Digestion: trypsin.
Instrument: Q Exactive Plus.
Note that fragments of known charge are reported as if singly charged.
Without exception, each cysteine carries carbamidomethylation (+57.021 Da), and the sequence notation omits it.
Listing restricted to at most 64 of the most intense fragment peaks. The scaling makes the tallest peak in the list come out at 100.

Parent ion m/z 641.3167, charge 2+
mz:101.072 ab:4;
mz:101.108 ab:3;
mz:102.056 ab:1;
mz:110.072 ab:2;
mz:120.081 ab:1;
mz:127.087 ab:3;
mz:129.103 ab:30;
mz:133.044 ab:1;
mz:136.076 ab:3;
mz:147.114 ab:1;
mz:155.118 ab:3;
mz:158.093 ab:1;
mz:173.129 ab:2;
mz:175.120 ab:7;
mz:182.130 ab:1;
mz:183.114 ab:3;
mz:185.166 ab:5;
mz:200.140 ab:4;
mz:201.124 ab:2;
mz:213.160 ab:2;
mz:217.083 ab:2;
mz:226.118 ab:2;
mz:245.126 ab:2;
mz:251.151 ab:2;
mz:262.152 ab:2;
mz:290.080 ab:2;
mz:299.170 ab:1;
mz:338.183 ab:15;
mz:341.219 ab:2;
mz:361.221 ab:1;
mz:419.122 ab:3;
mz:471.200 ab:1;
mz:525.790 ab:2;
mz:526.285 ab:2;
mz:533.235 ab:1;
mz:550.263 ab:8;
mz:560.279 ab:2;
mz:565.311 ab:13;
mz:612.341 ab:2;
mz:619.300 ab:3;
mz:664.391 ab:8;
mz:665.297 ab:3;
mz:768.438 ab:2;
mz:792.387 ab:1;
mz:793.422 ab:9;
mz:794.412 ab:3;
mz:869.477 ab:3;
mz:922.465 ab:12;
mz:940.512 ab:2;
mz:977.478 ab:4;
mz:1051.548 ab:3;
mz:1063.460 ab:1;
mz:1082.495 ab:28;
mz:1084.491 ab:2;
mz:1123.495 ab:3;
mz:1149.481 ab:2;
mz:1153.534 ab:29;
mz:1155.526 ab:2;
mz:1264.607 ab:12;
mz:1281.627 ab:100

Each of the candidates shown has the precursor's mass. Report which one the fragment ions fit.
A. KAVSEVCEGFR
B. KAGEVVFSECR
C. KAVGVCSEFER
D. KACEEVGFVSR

Answer: D, KACEEVGFVSR.

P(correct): 99%
Explained peaks: 101.108 a1; 102.056 imm. E; 120.081 imm. F; 133.044 imm. C(cam); 158.093 y1-NH3; 175.120 y1; 182.130 b2-H2O; 183.114 b2-NH3; 200.140 b2; 245.126 y2-NH3; 262.152 y2; 361.221 y3; 419.122 int. CEE; 471.200 b4-H2O; 533.235 y9-NH3++; 565.311 y5; 793.422 y7; 922.465 y8; 1082.495 y9; 1153.534 y10; 1281.627 parent